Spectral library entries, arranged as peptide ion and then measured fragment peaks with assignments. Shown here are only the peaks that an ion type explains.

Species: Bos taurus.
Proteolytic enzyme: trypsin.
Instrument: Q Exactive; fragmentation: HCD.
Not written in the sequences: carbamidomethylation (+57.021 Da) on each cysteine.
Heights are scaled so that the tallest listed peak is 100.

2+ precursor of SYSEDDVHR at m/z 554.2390
175.119;16 [y1] 223.108;100 [a2]
251.103;13 [b2] 429.191;13 [y7^2]
526.270;11 [y4] 641.297;19 [y5]
770.346;10 [y6] 857.375;79 [y7]
Estimated probability: 99%

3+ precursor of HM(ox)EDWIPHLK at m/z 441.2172
147.113;10 [y1] 159.092;25 [W immonium]
247.658;19 [y4^2] 260.196;13 [y2]
285.100;11 [b2] 348.203;15 [IPH internal]
397.256;17 [y3] 465.172;11 [b4-CH4SO]
476.296;7 [y4-H2O] 494.308;100 [y4]
529.171;35 [b4] 651.251;13 [b5-CH4SO]
687.252;24 [a5] 715.250;52 [b5]
Estimated probability: 99%